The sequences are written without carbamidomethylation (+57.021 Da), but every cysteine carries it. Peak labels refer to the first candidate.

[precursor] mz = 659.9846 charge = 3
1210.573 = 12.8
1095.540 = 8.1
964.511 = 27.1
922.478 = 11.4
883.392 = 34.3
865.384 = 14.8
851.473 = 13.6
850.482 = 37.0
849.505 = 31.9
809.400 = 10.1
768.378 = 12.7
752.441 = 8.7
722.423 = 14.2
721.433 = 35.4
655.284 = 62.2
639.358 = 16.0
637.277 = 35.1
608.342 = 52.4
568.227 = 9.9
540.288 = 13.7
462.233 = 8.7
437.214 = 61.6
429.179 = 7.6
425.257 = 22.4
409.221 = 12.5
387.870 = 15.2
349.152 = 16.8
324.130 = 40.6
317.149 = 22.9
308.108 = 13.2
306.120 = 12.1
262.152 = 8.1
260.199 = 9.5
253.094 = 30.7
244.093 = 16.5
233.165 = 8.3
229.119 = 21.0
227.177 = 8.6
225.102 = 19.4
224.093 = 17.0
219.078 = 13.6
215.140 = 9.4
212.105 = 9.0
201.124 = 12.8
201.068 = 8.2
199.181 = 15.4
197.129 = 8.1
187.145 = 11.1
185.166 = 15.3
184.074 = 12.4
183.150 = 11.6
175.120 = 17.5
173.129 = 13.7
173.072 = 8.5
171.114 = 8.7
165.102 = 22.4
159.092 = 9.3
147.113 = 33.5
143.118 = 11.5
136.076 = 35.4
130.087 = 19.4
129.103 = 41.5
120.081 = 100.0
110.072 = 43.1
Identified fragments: y1 (147.113) | y2 (260.199) | y5 (608.342) | y6 (721.433) | y7 (850.482) | y8 (964.511) | y9 (1095.540) | y10 (1210.573) | b2 (253.094) | b3 (324.130) | b4 (437.214) | b5 (655.284) | b6 (768.378) | b7 (883.392) | y1-H2O (129.103) | y1-NH3 (130.087) | b3-H2O (306.120) | b5-H2O (637.277) | b7-H2O (865.384) | a2 (225.102) | a4 (409.221) | internal IS-CO (173.129) | internal IS (201.124) | internal ID (229.119) | internal NE (244.093) | internal SNF (349.152) | internal ISNF (462.233) | immonium H (110.072) | immonium F (120.081) | immonium W (159.092)
Possible peptides:
- HDALW[Dioxidation]IDMNEISNFIK, strong
PTMs: dioxidation on W5
Molecular formula: C88H132N22O28S
Explained intensity: 64%
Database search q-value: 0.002

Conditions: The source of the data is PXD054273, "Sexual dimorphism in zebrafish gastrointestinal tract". The sample was obtained from Danio rerio. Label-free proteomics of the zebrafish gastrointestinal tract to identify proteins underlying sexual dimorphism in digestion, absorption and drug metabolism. The proteins had been digested by trypsin. Precursors were fragmented using HCD; instrument: Q Exactive HF.